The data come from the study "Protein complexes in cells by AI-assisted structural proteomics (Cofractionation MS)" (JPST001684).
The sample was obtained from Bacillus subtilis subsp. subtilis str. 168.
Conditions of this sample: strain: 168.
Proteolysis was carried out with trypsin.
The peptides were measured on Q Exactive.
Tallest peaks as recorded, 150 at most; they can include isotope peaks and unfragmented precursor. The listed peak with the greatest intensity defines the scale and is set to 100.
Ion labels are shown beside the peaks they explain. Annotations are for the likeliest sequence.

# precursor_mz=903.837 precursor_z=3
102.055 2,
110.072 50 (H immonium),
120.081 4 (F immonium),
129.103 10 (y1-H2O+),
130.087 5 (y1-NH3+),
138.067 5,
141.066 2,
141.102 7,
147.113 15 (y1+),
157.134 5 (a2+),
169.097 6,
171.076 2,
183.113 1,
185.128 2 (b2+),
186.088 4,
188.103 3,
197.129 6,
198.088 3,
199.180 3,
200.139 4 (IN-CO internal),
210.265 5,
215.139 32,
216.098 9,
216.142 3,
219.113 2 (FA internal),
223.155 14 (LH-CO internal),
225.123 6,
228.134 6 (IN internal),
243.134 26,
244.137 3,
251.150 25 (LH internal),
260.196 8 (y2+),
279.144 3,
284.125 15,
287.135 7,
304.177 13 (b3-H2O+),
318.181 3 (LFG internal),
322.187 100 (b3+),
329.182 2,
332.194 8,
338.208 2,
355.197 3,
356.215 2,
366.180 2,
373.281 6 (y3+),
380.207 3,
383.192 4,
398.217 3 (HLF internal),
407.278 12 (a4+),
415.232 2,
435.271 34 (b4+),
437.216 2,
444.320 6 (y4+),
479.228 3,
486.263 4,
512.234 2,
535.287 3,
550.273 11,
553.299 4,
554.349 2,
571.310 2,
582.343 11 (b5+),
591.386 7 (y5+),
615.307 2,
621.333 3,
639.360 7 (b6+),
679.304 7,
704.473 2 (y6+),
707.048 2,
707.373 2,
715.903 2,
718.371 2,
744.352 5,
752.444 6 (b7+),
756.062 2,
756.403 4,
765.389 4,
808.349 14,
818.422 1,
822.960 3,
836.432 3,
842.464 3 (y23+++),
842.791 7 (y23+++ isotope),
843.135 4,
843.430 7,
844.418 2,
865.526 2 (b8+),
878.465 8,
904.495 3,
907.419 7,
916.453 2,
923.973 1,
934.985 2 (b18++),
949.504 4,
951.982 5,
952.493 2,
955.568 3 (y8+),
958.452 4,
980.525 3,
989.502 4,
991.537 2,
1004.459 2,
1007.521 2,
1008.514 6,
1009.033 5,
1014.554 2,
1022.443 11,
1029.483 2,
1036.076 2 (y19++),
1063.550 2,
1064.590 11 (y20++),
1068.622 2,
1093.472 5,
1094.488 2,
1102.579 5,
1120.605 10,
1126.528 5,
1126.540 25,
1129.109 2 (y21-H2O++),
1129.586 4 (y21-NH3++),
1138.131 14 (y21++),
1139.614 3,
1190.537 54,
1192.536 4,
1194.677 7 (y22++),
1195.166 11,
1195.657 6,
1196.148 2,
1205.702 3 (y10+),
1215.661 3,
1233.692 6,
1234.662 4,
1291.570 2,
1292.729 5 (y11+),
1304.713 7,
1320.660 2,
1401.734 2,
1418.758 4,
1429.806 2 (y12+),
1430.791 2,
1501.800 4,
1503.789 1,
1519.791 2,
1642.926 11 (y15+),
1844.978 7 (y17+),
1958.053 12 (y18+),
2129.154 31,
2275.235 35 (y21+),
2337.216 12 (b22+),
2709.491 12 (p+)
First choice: ALHLFGLLSDGGVHSHINHLFALLK 0.99
Molecular formula: C127H197N35O31
Share of listed intensity explained: 48%
Bonds covered: 19 of 24
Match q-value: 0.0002
Protein: 2,3-bisphosphoglycerate-independent phosphoglycerate mutase (gpmI, P39773)
Protein positions: 110-134